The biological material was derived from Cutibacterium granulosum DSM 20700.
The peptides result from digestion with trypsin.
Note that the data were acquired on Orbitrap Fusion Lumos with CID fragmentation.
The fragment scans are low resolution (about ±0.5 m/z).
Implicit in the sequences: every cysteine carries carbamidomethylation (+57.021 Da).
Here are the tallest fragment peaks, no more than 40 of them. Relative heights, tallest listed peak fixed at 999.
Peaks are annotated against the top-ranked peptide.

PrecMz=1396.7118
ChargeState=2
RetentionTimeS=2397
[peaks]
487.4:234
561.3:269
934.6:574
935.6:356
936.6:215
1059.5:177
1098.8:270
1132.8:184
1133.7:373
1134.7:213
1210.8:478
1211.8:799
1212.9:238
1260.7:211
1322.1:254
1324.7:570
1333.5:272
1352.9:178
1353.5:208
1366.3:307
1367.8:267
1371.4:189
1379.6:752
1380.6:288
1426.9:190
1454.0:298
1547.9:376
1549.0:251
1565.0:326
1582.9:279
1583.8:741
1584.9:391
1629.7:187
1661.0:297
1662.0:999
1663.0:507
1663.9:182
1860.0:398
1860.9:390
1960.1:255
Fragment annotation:
487.4  y4
934.6  y8
1210.8  y10
1426.9  y12
1661.0  y14
561.3  b5
1132.8  b11
1582.9  b15
1211.8  b12-H2O
1565.0  b15-H2O
935.6  y8 M+1
1212.9  b12-H2O M+1
Best candidate: GMVLCKPGSTTPHTDFEGQVYVLKK
P(correct): 0.90
PTMs: only the fixed ones
Formula: C124H198N32O37S2
Calculated mass: 2791.4037 Da
Error: +1.9 ppm
Backbone bonds with an ion: 6 of 24
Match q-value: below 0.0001
From protein: Elongation factor Tu (tuf, U1G9Y4)
Taxon: Cutibacterium granulosum
Measured neutral mass: 2791.409 Da